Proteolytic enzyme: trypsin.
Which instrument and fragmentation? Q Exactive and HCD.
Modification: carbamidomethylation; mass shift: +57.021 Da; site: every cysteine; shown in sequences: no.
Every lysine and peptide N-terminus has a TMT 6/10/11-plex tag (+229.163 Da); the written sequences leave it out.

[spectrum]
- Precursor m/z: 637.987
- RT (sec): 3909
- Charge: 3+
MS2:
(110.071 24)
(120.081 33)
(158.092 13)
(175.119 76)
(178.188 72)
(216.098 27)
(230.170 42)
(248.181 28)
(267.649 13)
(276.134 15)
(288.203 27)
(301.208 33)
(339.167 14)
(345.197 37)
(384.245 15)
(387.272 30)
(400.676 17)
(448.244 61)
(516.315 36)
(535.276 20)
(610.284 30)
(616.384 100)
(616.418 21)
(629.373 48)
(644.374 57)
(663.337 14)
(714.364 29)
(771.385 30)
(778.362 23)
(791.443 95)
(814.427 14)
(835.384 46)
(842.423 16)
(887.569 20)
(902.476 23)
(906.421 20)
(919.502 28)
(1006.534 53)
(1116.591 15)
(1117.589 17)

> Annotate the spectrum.
y1 (175.12), y2 (288.20), y3 (387.27), y4 (516.32), y5 (644.37), y6 (791.44), y7 (919.50), y8 (1006.53), b1 (301.21), b2 (448.24), b3 (535.28), b4 (663.34), b5 (778.36), b6 (835.38), b7 (906.42), y1-NH3 (158.09), y7-NH3 (902.48), y10-H2O (1116.59), b2-CH4SO (384.25), b5-CH4SO (714.36), b6-CH4SO (771.39), b7-CH4SO (842.42), internal-SQ (216.10), internal-QF (276.13), immonium F (120.08), intact tag (230.17), y10-H2O isotope (1117.59)

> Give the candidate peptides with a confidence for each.
AM(ox)SQDGASQFQEVIR (confidence 0.99)

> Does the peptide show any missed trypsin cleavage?
Zero missed sites.

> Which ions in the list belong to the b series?
b1, b2, b3, b4, b5, b6 and b7.

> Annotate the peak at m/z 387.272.
m/z 387.272 is assigned as y3, that is, the last 3 residues (VIR), charge 1+.